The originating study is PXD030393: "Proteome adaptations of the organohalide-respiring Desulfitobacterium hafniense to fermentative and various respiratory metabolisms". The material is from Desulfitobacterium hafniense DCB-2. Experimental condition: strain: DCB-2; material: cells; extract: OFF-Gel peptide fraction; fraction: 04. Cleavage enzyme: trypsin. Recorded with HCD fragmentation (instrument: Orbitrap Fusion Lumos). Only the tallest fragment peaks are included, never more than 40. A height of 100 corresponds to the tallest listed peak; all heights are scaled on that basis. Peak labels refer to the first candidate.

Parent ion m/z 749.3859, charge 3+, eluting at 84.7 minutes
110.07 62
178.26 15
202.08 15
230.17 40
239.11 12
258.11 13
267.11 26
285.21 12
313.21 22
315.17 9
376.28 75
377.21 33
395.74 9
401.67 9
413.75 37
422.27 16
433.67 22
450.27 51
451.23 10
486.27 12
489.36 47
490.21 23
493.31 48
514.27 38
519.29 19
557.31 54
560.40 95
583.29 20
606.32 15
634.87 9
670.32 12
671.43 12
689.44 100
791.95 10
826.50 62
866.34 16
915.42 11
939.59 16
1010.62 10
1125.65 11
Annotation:
| m/z | ion |
|---|---|
| 376.28 | y1 |
| 489.36 | y2 |
| 560.40 | y3 |
| 689.44 | y4 |
| 826.50 | y5 |
| 413.75 | y5 2+ |
| 939.59 | y6 |
| 1010.62 | y7 |
| 1125.65 | y8 |
| 377.21 | b1 |
| 514.27 | b2 |
| 866.34 | b5 |
| 433.67 | b5 2+ |
| 490.21 | b6 2+ |
| 671.43 | y4-H2O |
| 450.27 | b2-CH4SO |
| 915.42 | b6-CH4SO |
| 486.27 | a2 |
| 202.08 | int. SN |
| 239.11 | int. HE-CO |
| 258.11 | int. AAD |
| 267.11 | int. HE |
| 315.17 | int. SNL |
| 451.23 | int. ALHE |
| 110.07 | Imm-H |
| 230.17 | intact tag |
Peptide candidates:
  [TMT6plex]-M[Oxidation]HC[Trioxidation]SNLAADALHEAIK[TMT6plex]: probable, 85%
  none of these: unlikely, 15%
Molecular formula: C88[13C]8H158N24[15N]2O31S2
Monoisotopic mass: 2245.1237 Da
Matched intensity: 76%
Bond coverage: 12 of 15
Order not shown by the fragments: C3-N5